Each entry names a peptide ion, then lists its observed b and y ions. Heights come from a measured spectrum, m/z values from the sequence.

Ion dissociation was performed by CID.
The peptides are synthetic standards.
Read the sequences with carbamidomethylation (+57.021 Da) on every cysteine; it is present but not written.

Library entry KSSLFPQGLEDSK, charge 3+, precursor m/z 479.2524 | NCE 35
147.113 1 y1+
152.087 1 b3++
175.090 1 y3++
216.134 2 b2+
234.145 10 y2+
239.611 1 y4++
282.163 4 b5++
296.153 5 y5++
303.166 1 b3+
324.664 8 y6++
330.689 3 b6++
349.172 3 y3+
394.719 49 b7++
416.250 19 b4+
423.229 11 b8++
437.219 100 y8++
510.753 16 y9++
544.293 4 b10++
563.319 88 b5+
567.295 1 y10++
591.298 10 y5+
601.806 11 b11++
610.812 1 y11++
645.322 2 b12++
648.320 60 y6+
654.328 3 y12++
660.372 3 b6+
776.378 4 y7+
788.430 6 b7+
845.452 3 b8+
873.431 7 y8+
958.536 1 b9+
1020.500 1 y9+

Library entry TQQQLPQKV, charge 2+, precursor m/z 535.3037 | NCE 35
230.114 17 b2+
246.181 11 y2+
292.692 1 y5++
358.172 5 b3+
374.240 1 y3+
420.751 2 y7++
471.293 100 y4+
476.764 3 b8++
484.780 3 y8++
486.231 13 b4+
584.377 14 y5+
599.315 74 b5+
696.367 2 b6+
712.435 11 y6+
824.426 17 b7+
840.494 40 y7+
952.521 1 b8+
968.552 1 y8+

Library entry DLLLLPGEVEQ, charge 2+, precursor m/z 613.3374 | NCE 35
229.118 2 b2+
276.119 1 y2+
342.202 12 b3+
375.187 2 y3+
455.286 24 b4+
504.230 1 y4+
561.251 2 y5+
568.370 69 b5+
658.304 100 y6+
665.423 1 b6+
722.445 1 b7+
771.388 30 y7+
851.487 4 b8+
884.472 3 y8+
950.556 4 b9+
997.556 1 y9+
1079.598 5 b10+
1110.641 1 y10+

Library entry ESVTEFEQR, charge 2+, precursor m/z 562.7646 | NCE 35
175.119 5 y1+
217.082 2 b2+
290.148 1 y4++
303.178 19 y2+
316.150 3 b3+
405.193 15 y6++
417.198 4 b4+
432.220 38 y3+
454.727 9 y7++
498.243 1 y8++
546.241 6 b5+
579.289 100 y4+
693.309 2 b6+
708.331 37 y5+
809.379 39 y6+
822.352 2 b7+
908.447 6 y7+
950.410 2 b8+
995.479 1 y8+

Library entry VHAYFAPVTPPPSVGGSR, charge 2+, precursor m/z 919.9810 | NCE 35
262.151 1 y2+
308.172 4 b3+
319.172 1 y3+
376.194 2 y4+
427.230 1 y9++
471.235 3 b4+
475.262 1 y5+
477.754 1 y10++
527.288 1 y11++
542.285 2 b10++
562.294 1 y6+
575.814 1 y12++
611.333 1 y13++
618.303 11 b5+
639.338 1 b12++
659.347 1 y7+
689.341 52 b6+
732.388 1 b14++
756.400 3 y8+
766.399 1 y15++
786.393 1 b7+
789.409 1 b16++
801.917 1 y16++
853.453 55 y9+
870.447 2 y17++
885.462 10 b8+
954.500 14 y10+
986.509 23 b9+
1053.569 2 y11+
1083.562 1 b10+
1150.621 100 y12+
1180.615 1 b11+
1221.659 24 y13+
1277.668 1 b12+
1364.700 1 b13+
1368.727 12 y14+
1463.768 2 b14+
1520.790 1 b15+
1531.790 6 y15+
1577.811 1 b16+
1602.828 6 y16+
1664.843 1 b17+

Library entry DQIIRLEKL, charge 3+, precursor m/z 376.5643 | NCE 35
132.102 1 y1+
195.123 1 y3++
244.093 15 b2+
260.197 1 y2+
313.685 1 b5++
329.716 11 y5++
357.177 4 b3+
370.227 1 b6++
386.258 37 y6++
389.239 1 y3+
434.748 1 b7++
442.800 100 y7++
470.261 1 b4+
498.795 11 b8++
502.324 1 y4+
506.829 1 y8++
626.362 1 b5+
658.425 1 y5+
739.446 1 b6+
771.509 1 y6+
868.489 1 b7+

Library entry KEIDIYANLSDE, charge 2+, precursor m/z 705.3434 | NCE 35
258.145 2 b2+
263.087 7 y2+
350.119 5 y3+
371.229 4 b3+
417.224 4 b7++
463.203 7 y4+
474.245 3 b8++
486.256 5 b4+
574.303 23 b10++
577.246 14 y5+
599.340 42 b5+
631.817 100 b11++
648.284 18 y6+
762.403 16 b6+
811.347 33 y7+
833.440 15 b7+
924.431 4 y8+
947.483 13 b8+
1039.458 5 y9+
1060.567 20 b9+
1147.599 13 b10+
1152.542 2 y10+
1262.626 11 b11+
1281.584 5 y11+

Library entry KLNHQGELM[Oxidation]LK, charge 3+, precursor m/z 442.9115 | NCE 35
147.113 6 y1+
204.120 1 y3++
242.186 2 b2+
247.148 22 b4++
260.197 11 y2+
311.177 39 b5++
339.688 13 b6++
353.694 1 y6++
356.229 2 b3+
404.209 15 b7++
407.232 19 y3+
417.723 49 y7++
460.751 5 b8++
486.253 22 y8++
493.288 68 b4+
520.316 27 y4+
534.269 25 b9++
543.274 51 y9++
599.816 100 y10++
621.347 1 b5+
649.359 14 y5+
678.368 1 b6+
706.380 72 y6+
807.411 1 b7+
834.439 7 y7+
920.495 1 b8+
971.498 1 y8+
1067.530 1 b9+

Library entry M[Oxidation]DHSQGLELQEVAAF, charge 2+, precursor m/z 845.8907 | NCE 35
237.123 1 y2+
263.070 1 b2+
308.160 2 y3+
393.166 1 b7++
400.129 1 b3+
407.229 2 y4+
487.161 1 b4+
514.229 1 b9++
536.271 2 y5+
578.259 3 b10++
615.219 3 b5+
642.780 18 b11++
664.330 4 y6+
672.241 3 b6+
692.314 38 b12++
727.833 100 b13++
763.351 89 b14++
772.373 3 y14++
777.414 4 y7+
785.325 8 b7+
906.457 2 y8+
914.367 9 b8+
1019.541 1 y9+
1027.451 9 b9+
1076.562 2 y10+
1155.510 11 b10+
1204.621 1 y11+
1284.552 8 b11+
1291.653 1 y12+
1383.621 14 b12+
1428.712 1 y13+
1454.658 2 b13+
1525.695 1 b14+
1543.739 1 y14+

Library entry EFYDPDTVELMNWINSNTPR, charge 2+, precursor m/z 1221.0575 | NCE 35
373.219 6 y3+
440.182 2 b3+
487.262 7 y4+
555.209 6 b4+
574.294 23 y5+
652.261 2 b5+
673.338 2 y11++
688.337 63 y6+
737.859 3 y12++
767.288 6 b6+
787.393 3 y13++
801.421 45 y7+
837.917 2 y14++
868.336 12 b7+
895.431 5 y15++
943.957 63 y16++
967.404 39 b8+
987.501 54 y8+
1001.470 15 y17++
1083.002 11 y18++
1096.447 21 b9+
1101.544 100 y9+
1156.536 25 y19++
1209.531 13 b10+
1232.584 62 y10+
1340.572 29 b11+
1345.668 48 y11+
1454.614 14 b12+
1474.711 96 y12+
1573.779 22 y13+
1640.694 18 b13+
1674.827 19 y14+
1753.778 17 b14+
1789.854 3 y15+
1867.821 5 b15+
1886.906 25 y16+
1954.853 3 b16+

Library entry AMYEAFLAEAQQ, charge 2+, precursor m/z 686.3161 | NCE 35
203.085 1 b2+
275.135 4 y2+
346.172 12 y3+
366.148 2 b3+
475.215 30 y4+
495.191 7 b4+
546.252 52 y5+
566.228 12 b5+
659.336 100 y6+
713.296 56 b6+
806.404 17 y7+
826.380 48 b7+
877.441 10 y8+
897.417 50 b8+
1006.484 5 y9+
1026.460 28 b9+
1097.497 5 b10+
1169.547 4 y10+
1225.556 14 b11+

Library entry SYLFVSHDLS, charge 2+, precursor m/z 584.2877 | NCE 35
219.134 1 y2+
251.103 11 b2+
329.164 1 y6++
334.161 1 y3+
364.187 11 b3+
402.698 1 y7++
459.240 6 y8++
471.220 4 y4+
475.224 8 b8++
511.255 9 b4+
531.766 100 b9++
558.252 15 y5+
610.324 6 b5+
657.320 14 y6+
697.356 2 b6+
804.389 23 y7+
834.414 3 b7+
917.473 19 y8+
949.441 28 b8+
1062.526 42 b9+
1080.536 1 y9+